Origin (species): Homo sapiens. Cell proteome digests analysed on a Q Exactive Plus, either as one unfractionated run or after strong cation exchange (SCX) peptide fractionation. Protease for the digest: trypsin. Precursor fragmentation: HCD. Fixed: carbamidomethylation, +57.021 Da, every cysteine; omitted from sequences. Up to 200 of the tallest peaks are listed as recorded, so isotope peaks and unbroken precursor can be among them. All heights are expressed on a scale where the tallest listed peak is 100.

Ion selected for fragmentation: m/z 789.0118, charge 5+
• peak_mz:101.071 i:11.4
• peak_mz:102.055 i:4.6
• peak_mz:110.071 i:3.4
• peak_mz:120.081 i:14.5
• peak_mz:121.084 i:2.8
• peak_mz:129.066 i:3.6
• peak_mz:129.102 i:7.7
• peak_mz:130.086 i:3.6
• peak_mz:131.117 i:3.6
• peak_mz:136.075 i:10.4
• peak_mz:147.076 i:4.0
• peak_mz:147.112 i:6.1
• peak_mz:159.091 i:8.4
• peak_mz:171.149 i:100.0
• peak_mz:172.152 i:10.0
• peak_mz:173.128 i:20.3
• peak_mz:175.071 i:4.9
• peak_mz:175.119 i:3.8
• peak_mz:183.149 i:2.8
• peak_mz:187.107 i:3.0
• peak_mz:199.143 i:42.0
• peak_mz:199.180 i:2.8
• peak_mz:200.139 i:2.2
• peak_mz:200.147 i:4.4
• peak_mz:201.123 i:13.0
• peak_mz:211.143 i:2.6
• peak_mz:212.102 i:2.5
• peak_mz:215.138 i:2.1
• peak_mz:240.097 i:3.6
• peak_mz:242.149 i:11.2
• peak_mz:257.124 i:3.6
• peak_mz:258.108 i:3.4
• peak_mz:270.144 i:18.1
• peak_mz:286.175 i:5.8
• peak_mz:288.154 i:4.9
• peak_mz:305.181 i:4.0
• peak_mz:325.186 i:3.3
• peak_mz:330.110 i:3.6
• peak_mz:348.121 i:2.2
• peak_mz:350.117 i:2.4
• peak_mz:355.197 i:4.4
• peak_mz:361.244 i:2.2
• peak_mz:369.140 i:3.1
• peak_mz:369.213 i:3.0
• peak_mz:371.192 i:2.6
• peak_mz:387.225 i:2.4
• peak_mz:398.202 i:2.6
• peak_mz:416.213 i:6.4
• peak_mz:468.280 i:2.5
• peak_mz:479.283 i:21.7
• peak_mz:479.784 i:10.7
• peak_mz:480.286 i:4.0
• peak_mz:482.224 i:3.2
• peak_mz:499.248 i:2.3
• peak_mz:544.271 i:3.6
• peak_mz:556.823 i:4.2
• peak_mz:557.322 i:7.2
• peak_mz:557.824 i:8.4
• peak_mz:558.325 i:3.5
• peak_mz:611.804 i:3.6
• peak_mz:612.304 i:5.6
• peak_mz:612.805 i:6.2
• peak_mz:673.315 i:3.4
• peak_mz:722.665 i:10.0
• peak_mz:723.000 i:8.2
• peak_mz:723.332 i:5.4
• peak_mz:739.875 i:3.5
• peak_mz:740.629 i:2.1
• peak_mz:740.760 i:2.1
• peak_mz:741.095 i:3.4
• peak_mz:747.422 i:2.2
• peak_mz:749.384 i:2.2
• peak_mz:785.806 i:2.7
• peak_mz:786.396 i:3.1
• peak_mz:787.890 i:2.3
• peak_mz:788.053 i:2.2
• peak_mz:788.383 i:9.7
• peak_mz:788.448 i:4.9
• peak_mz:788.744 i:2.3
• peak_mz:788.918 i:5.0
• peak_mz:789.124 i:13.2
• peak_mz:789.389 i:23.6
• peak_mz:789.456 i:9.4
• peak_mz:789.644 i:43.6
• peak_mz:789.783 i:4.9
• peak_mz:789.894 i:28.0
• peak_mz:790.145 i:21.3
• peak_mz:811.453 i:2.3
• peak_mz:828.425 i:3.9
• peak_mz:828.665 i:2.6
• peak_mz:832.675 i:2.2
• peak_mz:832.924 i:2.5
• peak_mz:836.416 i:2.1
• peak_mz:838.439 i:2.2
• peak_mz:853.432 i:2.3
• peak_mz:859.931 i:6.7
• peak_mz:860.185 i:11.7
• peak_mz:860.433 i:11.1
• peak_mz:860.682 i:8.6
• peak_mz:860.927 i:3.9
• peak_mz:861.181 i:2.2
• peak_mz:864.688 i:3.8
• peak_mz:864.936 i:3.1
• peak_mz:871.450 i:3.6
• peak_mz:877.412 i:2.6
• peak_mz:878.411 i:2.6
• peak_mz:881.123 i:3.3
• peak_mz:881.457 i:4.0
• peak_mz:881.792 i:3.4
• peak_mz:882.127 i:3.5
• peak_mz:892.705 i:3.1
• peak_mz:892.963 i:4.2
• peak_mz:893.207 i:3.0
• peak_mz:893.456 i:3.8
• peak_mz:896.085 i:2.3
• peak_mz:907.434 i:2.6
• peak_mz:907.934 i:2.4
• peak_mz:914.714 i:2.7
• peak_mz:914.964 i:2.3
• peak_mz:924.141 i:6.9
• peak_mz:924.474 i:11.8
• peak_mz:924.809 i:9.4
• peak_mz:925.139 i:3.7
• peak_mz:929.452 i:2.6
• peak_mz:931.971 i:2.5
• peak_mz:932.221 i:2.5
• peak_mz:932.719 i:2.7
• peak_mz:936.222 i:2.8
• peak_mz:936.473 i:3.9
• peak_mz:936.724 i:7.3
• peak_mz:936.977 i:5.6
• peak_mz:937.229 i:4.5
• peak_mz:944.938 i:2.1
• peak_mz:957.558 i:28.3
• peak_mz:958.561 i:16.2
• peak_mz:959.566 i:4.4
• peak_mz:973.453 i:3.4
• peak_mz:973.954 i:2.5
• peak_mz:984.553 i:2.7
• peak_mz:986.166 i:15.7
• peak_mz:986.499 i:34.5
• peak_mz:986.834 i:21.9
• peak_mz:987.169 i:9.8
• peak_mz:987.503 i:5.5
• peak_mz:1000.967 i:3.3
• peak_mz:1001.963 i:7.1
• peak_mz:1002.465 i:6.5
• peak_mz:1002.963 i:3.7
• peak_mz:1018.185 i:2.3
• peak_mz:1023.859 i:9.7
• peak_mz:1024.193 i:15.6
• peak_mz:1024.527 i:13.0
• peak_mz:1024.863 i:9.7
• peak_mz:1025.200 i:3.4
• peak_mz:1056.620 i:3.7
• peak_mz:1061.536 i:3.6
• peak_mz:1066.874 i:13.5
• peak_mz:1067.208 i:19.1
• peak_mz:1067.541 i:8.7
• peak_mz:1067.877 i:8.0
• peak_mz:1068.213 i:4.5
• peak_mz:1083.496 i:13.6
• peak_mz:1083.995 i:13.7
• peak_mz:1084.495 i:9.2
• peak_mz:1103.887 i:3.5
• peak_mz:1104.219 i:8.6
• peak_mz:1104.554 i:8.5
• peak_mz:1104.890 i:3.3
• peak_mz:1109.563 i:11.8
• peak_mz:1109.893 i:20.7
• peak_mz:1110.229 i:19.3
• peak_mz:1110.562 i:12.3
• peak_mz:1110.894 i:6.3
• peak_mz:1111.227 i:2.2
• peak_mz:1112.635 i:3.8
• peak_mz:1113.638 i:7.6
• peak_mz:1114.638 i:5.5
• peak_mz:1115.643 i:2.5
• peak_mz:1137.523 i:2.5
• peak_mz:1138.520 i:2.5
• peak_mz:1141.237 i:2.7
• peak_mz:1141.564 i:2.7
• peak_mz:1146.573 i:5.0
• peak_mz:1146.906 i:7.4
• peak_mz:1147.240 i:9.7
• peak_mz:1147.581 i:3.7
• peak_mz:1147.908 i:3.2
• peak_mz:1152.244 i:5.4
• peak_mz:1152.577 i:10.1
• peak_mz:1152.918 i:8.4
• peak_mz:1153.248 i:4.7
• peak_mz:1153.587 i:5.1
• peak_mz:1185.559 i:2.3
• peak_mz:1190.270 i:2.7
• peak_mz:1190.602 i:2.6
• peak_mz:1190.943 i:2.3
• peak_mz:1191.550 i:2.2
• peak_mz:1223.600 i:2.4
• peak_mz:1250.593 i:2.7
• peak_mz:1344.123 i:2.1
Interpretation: VVSSLQQEIWEEEDLNRKEIQDSQVPLEKETLK as its M+1 isotope
Confidence: 85%
Lower-ranked matches: none
PTMs: none; Elemental formula: C171H279N45O61; Explained intensity: 47%; Bond coverage: 14 of 32; Precursor neutral mass: 3940.023 Da (M+1 peak); Order not shown by the fragments: S4-L5, E12-Q24, P26-L27, E28-E30, T31-L32
Explained peaks: 101.071 is Q immonium, 102.055 is E immonium, 129.102 is y1-H2O, 130.086 is y1-NH3, 147.112 is y1, 159.091 is W immonium, 171.149 is a2, 172.152 is a2 isotope, 199.143 is b2, 200.147 is b2 isotope, 270.144 is SSL-H2O internal, 286.175 is b3, 288.154 is SSL internal, 325.186 is QVP internal, 355.197 is b4-H2O, 361.244 is y3, 371.192 is QEI internal, 387.225 is VSSL internal, 416.213 is SSLQ internal, 468.280 is b5-H2O, 479.283 is y8^2+, 479.784 is y8^2+ isotope, 480.286 is y8^2+ 2nd isotope, 499.248 is LQQE internal, 747.422 is y6, 749.384 is y13-NH3^2+, 853.432 is b8-H2O, 871.450 is b8, 881.123 is y22^3+, 881.457 is y22^3+ isotope, 881.792 is y22^3+ 2nd isotope, 882.127 is y22^3+ 3rd isotope, 924.141 is y23^3+, 924.474 is y23^3+ isotope, 924.809 is y23^3+ 2nd isotope, 925.139 is y23^3+ 3rd isotope, 957.558 is y8, 958.561 is y8 isotope, 959.566 is y8 2nd isotope, 986.166 is y24^3+, 986.499 is y24^3+ isotope, 986.834 is y24^3+ 2nd isotope, 987.169 is y24^3+ 3rd isotope, 1023.859 is y25^3+, 1024.193 is y25^3+ isotope, 1024.527 is y25^3+ 2nd isotope, 1024.863 is y25^3+ 3rd isotope, 1056.620 is y9, 1066.874 is y26^3+, 1067.208 is y26^3+ isotope, 1067.541 is y26^3+ 2nd isotope, 1067.877 is y26^3+ 3rd isotope, 1109.563 is y27^3+, 1109.893 is y27^3+ isotope, 1110.229 is y27^3+ 2nd isotope, 1110.562 is y27^3+ 3rd isotope, 1152.244 is y28^3+, 1152.577 is y28^3+ isotope, 1152.918 is y28^3+ 2nd isotope, 1153.248 is y28^3+ 3rd isotope